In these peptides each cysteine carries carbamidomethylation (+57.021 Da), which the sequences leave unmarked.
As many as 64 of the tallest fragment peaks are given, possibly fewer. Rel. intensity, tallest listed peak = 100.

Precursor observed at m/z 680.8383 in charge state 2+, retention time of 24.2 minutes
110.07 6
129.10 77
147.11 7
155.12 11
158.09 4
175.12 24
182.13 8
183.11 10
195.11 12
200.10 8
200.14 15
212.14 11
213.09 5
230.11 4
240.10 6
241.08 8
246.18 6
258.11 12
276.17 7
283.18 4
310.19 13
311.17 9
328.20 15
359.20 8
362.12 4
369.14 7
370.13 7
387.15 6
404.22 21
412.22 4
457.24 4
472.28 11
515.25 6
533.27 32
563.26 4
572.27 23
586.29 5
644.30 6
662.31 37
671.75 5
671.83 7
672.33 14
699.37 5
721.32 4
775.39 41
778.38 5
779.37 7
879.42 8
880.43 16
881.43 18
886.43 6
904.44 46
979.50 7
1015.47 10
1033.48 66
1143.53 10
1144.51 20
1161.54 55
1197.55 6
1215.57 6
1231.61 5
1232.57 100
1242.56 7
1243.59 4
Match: KAQQ(deam)ELEEQTR
Conf.: 99%
Monoisotopic mass: 1359.6630 Da; Error: -0.7 ppm; Backbone bonds with an ion: 10 of 10; Protein's organism: Homo sapiens; Neutral mass: 1359.662 Da; Order taken from the database: none
Annotation: 175.12 [y1], 276.17 [y2], 404.22 [y3], 533.27 [y4], 662.31 [y5], 775.39 [y6], 904.44 [y7], 1033.48 [y8], 1161.54 [y9], 1232.57 [y10], 200.14 [b2], 328.20 [b3], 457.24 [b4], 586.29 [b5], 699.37 [b6], 158.09 [y1-NH3], 515.25 [y4-H2O], 644.30 [y5-H2O], 886.43 [y7-H2O], 1015.47 [y8-H2O], 1143.53 [y9-H2O], 1144.51 [y9-NH3], 572.27 [y9-H2O^2], 182.13 [b2-H2O], 183.11 [b2-NH3], 310.19 [b3-H2O], 311.17 [b3-NH3], 671.83 [precursor-H2O^2], 672.33 [precursor-NH3^2], 200.10 [internal AQ], 230.11 [internal QT], 258.11 [internal QQ(deam)], 369.14 [internal QQ(deam)E-H2O], 387.15 [internal QQ(deam)E]

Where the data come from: Organism of origin: Homo sapiens. Sample details: clinical group: histologically normal; time: adult; material: CD8+ T cells; extract: SDS-PAGE gel protein fractionation; method: gel fractionation, LTQ Orbitrap Elite; fraction: 11. Enzyme: trypsin. Fragment ions were generated by HCD.